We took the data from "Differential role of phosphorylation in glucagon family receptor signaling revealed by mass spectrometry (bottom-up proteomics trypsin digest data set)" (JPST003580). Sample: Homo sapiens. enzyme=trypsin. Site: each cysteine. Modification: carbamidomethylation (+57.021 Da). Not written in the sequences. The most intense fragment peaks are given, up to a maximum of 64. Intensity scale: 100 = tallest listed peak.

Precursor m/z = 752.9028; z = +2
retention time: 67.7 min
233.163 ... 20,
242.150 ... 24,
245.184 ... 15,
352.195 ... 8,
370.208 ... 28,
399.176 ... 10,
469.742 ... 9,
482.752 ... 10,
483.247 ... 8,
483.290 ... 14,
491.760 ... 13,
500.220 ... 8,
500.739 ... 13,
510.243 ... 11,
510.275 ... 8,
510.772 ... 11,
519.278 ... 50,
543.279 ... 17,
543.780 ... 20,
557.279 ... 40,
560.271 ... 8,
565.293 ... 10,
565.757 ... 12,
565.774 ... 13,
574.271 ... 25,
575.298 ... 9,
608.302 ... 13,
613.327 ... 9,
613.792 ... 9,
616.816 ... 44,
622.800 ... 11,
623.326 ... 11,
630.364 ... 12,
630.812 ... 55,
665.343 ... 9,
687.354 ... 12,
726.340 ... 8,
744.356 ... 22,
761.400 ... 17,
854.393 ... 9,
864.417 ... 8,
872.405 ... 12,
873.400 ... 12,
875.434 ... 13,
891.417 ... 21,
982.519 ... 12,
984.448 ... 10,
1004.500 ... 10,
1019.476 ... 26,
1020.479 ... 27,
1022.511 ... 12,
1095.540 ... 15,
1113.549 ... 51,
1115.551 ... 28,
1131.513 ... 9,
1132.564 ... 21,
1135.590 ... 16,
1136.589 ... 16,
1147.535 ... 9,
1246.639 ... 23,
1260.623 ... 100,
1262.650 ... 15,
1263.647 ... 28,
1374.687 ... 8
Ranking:
#1 LQQLFNHTMFIL - secure, 99%
Theoretical neutral mass: 1503.7908 Da
Mass error: +0.2 ppm
Explained intensity: 52%
Bond coverage: 9 of 11
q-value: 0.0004
Specificity: one end was not made by the enzyme
Residues the ladder does not order: L1-Q2, H7-T8
Ions assigned: 242.150 (b2) | 245.184 (y2) | 352.195 (b3-H2O) | 370.208 (b3) | 399.176 (int(FNH)) | 482.752 (b8-H2O 2+) | 483.247 (b8-NH3 2+) | 483.290 (b4) | 491.760 (b8 2+) | 500.220 (int(FNHT)) | 557.279 (b9 2+) | 613.327 (b5-NH3) | 623.326 (y10-H2O 2+) | 630.364 (b5) | 630.812 (b10 2+) | 687.354 (b11 2+) | 761.400 (y6) | 875.434 (y7) | 982.519 (b8) | 1004.500 (y8-H2O) | 1022.511 (y8) | 1095.540 (b9-H2O) | 1113.549 (b9) | 1135.590 (y9) | 1136.589 (y9 isotope) | 1246.639 (y10-NH3) | 1260.623 (b10) | 1263.647 (y10) | 1374.687 (y11-NH3)